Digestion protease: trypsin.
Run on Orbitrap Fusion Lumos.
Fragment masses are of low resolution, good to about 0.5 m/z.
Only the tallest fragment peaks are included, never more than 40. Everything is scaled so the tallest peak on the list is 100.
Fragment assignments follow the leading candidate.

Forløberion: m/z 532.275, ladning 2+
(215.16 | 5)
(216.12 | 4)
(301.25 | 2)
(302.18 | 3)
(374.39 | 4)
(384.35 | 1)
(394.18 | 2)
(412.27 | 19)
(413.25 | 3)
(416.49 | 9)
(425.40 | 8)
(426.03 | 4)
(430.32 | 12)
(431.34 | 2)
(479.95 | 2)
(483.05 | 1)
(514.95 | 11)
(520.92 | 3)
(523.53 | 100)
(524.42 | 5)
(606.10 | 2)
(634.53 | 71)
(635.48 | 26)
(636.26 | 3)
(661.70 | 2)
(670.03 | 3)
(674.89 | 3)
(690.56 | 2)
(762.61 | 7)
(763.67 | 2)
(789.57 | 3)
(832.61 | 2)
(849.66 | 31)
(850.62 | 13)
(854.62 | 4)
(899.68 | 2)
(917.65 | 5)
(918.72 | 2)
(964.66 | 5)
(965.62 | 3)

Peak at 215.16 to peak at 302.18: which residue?
The separation is 87.02, consistent with serine (S) at residue mass 87.03.

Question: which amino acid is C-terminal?
Lysine [K].

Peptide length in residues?
It has 10 residues.

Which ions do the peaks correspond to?
215.16 b2; 302.18 b3; 374.39 y4; 412.27 b4-H2O; 416.49 y8-H2O(2+); 425.40 y8(2+); 430.32 b4; 431.34 b4 iso1; 523.53 precursor-H2O(2+); 634.53 y6; 635.48 y6 iso1; 690.56 b6; 762.61 y7; 763.67 y7 iso1; 832.61 y8-NH3; 849.66 y8; 850.62 y8 iso1; 899.68 b9-H2O; 917.65 b9; 918.72 b9 iso1; 964.66 y9; 965.62 y9 iso1

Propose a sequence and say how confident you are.
- VDSQPYGGIK [99%]